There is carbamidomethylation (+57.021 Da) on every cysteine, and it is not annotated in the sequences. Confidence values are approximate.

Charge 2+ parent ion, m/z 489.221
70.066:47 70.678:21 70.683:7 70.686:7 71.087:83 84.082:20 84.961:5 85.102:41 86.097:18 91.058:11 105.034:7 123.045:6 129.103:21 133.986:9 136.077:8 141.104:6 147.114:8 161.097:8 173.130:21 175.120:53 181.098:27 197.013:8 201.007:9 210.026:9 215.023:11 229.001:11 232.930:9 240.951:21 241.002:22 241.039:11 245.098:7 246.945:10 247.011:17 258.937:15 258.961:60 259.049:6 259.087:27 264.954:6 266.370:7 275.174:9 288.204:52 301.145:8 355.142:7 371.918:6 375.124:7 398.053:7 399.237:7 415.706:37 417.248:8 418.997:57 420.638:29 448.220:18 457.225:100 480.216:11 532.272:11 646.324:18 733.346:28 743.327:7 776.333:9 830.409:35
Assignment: M(ox)PSNDEIR
Estimated confidence: 0.50
Alternatives: M(ox)PSNDELR (0.50)
Measured neutral mass: 976.427 Da
Fragment assignments (top candidate): 70.07 (immonium P); 86.10 (immonium L/I); 175.12 (y1); 181.10 (b2-CH4SO); 245.10 (b2); 288.20 (y2); 399.24 (y3-H2O); 415.71 (y7^2+); 417.25 (y3); 457.23 (parent-CH4SO^2+); 480.22 (parent-H2O^2+); 532.27 (y4); 646.32 (y5); 733.35 (y6); 830.41 (y7)

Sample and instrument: Digestion enzyme: trypsin. Acquisition was done on Q Exactive.